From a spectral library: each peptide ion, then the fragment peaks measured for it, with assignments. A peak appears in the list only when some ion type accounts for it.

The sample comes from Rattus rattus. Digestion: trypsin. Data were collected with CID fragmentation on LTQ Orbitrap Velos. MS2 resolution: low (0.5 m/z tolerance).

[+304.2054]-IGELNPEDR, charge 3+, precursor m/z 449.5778
258.8 30 y4^2
290.2 3 y2
315.9 12 y5^2
350.4 2 b4-H2O^2
359.4 16 b4^2
372.5 8 y6^2
416.5 23 b5^2
418.4 48 b1
475.4 3 b2
516.3 100 y4
517.3 20 y4 iso1
604.4 52 b3
605.4 9 b3 iso1
630.3 30 y5
631.3 10 y5 iso1
717.5 13 b4
718.5 3 b4 iso1
743.4 2 y6
814.5 3 b5-NH3
831.6 9 b5
832.6 3 b5 iso1
Confidence in the match: 99%

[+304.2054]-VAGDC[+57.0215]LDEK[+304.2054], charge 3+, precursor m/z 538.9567
348.4 10 y3^2
404.4 95 b1 or b5^2
451.4 100 y1
452.4 11 y1 iso1
460.9 9 b6^2
475.4 29 b2
485.0 7 y5^2
580.4 45 y2
581.4 8 y2 iso1
606.4 15 y8^2
647.3 18 b4
677.4 15 y3-H2O
695.4 70 y3
696.5 18 y3 iso1
807.5 37 b5
920.6 21 b6
921.6 8 b6 iso1
1035.5 8 b7
Confidence in the match: 99%